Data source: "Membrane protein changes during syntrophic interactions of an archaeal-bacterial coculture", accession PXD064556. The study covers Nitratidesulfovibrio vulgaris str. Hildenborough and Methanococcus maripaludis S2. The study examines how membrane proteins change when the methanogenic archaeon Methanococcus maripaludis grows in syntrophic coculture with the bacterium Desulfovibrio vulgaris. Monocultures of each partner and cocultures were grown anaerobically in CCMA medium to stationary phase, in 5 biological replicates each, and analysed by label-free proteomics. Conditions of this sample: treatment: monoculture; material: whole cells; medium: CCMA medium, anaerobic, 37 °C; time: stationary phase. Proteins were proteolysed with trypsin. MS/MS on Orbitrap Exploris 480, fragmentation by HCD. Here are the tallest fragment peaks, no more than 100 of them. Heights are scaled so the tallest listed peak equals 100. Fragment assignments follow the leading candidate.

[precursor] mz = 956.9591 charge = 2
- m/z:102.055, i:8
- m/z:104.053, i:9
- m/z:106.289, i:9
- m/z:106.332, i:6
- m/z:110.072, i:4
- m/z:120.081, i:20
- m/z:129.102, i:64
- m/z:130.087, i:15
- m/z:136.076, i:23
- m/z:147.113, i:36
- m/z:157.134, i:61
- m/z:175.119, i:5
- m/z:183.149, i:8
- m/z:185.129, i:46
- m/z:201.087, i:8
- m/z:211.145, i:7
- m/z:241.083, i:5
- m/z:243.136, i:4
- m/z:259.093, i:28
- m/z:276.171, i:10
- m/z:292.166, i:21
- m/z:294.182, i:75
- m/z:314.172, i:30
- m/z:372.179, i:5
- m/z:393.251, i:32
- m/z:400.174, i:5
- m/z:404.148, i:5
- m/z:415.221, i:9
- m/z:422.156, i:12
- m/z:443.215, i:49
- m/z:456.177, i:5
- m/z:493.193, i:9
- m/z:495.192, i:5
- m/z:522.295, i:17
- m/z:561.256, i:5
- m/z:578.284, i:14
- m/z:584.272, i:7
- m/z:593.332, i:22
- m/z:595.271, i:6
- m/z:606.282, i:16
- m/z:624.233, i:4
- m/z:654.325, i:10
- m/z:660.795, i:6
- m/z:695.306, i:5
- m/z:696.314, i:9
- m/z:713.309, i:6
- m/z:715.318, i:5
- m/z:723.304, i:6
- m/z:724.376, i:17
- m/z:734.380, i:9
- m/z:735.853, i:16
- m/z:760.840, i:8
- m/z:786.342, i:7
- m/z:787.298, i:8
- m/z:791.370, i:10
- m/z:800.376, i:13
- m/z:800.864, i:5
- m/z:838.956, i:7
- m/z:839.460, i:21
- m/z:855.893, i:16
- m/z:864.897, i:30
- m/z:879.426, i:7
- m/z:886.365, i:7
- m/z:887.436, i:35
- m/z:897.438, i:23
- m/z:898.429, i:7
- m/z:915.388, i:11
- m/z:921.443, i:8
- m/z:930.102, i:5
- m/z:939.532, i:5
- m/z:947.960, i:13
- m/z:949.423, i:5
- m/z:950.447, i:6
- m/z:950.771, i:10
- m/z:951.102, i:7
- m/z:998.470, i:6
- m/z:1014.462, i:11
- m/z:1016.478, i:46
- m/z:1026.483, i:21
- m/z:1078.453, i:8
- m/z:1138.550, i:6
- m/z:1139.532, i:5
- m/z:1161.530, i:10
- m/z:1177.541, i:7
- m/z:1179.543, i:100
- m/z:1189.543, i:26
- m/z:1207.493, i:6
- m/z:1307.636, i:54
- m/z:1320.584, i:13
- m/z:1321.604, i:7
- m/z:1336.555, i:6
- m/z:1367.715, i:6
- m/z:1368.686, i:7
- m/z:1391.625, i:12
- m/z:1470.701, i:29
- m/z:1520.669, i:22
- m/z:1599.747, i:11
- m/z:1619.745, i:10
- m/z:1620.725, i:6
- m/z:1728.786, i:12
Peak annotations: immonium E = 102.055; immonium M = 104.053; immonium F = 120.081; y1-H2O = 129.102; y1-NH3 = 130.087; immonium Y = 136.076; y1 = 147.113; a2 = 157.134; b2 = 185.129; int(AE) = 201.087; int(EE-H2O) = 241.083; int(IE) = 243.136; int(EE) = 259.093; y2-H2O = 276.171; int(YK) = 292.166; y2 = 294.182; b3 = 314.172; int(IEE) = 372.179; y3 = 393.251; int(EEY-H2O) = 404.148; a4 = 415.221; int(EEY) = 422.156; b4 = 443.215; int(YEY) = 456.177; int(EYMA) = 495.192; y4 = 522.295; a5 = 578.284; int(EYKY) = 584.272; y5 = 593.332; b9 2+ = 595.271; b5 = 606.282; y10 2+ = 654.325; b10 2+ = 660.795; b11 2+ = 696.314; y6 = 724.376; b6 = 734.380; y11 2+ = 735.853; b12 2+ = 760.840; y12-H2O 2+ = 791.370; y12 2+ = 800.376; y13-H2O 2+ = 855.893; y13 2+ = 864.897; b7-H2O = 879.426; y7 = 887.436; b7 = 897.438; y14 2+ = 921.443; prec-H2O 2+ = 947.960; y8-H2O = 998.470; y8 = 1016.478; b8 = 1026.483; y9-H2O = 1161.530; y9 = 1179.543; b9 = 1189.543; y10 = 1307.636; b10 = 1320.584; b11 = 1391.625; y11 = 1470.701; b12 = 1520.669; y12 = 1599.747; b13 = 1619.745; y13 = 1728.786
Assignment: AIEEYKYEYMAEVFK
Conf.: confident
Formula: C90H129N17O27S
Error: +3.8 ppm
Share of listed intensity explained: 83%
Bonds covered: 14 of 14
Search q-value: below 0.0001
Protein match: ArsR family transcriptional regulator (MMP1442, Q6LXB0)
Protein positions: 2-16
Observed mass: 1911.904 Da